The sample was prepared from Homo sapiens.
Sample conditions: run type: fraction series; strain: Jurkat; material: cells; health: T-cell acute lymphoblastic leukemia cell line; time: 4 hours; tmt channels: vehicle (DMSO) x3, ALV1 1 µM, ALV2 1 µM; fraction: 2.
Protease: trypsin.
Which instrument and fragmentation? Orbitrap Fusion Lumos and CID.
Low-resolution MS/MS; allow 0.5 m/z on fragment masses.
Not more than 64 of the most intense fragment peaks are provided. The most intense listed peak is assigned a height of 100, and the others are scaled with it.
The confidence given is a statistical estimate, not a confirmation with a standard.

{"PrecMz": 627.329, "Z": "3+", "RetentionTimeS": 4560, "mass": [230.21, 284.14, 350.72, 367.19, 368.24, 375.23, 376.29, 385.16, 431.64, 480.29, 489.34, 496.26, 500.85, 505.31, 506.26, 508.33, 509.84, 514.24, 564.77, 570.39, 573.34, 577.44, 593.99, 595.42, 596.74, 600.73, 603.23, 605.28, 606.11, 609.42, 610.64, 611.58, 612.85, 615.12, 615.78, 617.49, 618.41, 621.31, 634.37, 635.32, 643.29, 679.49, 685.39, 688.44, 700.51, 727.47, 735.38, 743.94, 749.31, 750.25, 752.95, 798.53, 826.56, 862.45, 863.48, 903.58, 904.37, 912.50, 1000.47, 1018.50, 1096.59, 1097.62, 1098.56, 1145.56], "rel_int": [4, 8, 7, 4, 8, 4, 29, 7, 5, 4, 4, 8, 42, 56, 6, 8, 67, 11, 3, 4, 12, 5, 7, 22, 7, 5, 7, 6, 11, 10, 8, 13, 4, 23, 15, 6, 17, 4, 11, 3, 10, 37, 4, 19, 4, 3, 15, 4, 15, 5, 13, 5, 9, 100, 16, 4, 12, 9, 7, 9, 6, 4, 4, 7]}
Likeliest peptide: [+229.1629]-EFENLPGETEEK[+229.1629] 99%
Modified residues: a TMT 6/10/11-plex tag on the N-terminus and a TMT 6/10/11-plex tag on K12 | Molecular formula: C77[13C]8H132N16[15N]2O29 | Cleavages seen: 7 of 11 | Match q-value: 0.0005 | Organism: Homo sapiens | Neutral mass: 1878.965 Da
Peak assignments:
y1: 376.29
y2: 505.31
y3: 634.37
y4: 735.38
y4^2: 368.24
y7: 1018.50
y7^2: 509.84
b4: 749.31
b5: 862.45
b6^2: 480.29
b8: 1145.56
b8^2: 573.34
b11^2: 752.95
y7-18: 1000.47
y7-18^2: 500.85
b10-18^2: 679.49
b11-18^2: 743.94
b4+i: 750.25
b5+i: 863.48